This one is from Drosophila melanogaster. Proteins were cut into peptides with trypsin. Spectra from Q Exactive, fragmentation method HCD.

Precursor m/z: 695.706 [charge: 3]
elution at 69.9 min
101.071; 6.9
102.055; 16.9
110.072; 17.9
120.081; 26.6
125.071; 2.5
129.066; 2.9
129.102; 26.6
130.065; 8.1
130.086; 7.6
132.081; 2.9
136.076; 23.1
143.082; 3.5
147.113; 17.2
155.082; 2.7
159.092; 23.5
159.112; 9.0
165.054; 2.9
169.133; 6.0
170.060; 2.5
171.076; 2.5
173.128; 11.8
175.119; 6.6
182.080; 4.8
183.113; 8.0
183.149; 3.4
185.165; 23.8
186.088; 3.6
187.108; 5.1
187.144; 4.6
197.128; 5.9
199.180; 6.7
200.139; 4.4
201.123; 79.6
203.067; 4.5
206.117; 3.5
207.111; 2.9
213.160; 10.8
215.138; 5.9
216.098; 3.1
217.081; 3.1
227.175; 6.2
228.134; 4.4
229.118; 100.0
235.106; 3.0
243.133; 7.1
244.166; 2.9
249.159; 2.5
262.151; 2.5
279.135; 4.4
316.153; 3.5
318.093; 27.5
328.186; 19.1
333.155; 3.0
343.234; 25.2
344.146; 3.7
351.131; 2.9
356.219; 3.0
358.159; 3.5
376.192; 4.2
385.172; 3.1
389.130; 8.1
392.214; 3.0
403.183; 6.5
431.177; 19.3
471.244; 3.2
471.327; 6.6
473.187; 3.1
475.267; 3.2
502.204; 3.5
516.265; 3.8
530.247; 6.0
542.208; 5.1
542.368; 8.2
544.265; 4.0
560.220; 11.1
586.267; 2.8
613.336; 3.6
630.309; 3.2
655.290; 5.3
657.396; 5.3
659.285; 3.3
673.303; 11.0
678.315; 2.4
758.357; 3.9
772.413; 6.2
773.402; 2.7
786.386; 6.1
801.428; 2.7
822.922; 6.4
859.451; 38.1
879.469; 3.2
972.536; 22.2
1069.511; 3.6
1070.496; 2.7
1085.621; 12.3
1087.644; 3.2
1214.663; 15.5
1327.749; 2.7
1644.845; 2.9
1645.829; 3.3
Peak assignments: [(147.11, "y1"), (343.23, "y3"), (471.33, "y4"), (542.37, "y5"), (657.40, "y6"), (772.41, "y7"), (859.45, "y8"), (972.54, "y9"), (1085.62, "y10"), (1214.66, "y11"), (1327.75, "y12"), (1644.85, "y15"), (822.92, "y15++"), (879.47, "y16++"), (229.12, "b2"), (328.19, "b3"), (758.36, "b7"), (129.10, "y1-H2O"), (130.09, "y1-NH3"), (201.12, "a2"), (169.13, "internal PV-CO"), (185.17, "internal VI-CO"), (197.13, "internal PV"), (199.18, "internal LI-CO"), (200.14, "internal AK"), (203.07, "internal SD"), (213.16, "internal VI"), (215.14, "internal IE-CO"), (227.18, "internal LI"), (243.13, "internal IE"), (318.09, "internal SDD"), (344.15, "internal DDI"), (356.22, "internal IEL"), (358.16, "internal DIE"), (389.13, "internal SDDA"), (431.18, "internal ISDD"), (471.24, "internal DIEL"), (473.19, "internal DDIE"), (102.06, "imm(E)")]
Best candidate: VEVISDDIELISDDAKPVK 0.99
Calculated monoisotopic mass: 2084.0889 Da | Share of listed intensity explained: 63% | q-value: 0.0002 | Precursor neutral mass: 2084.096 Da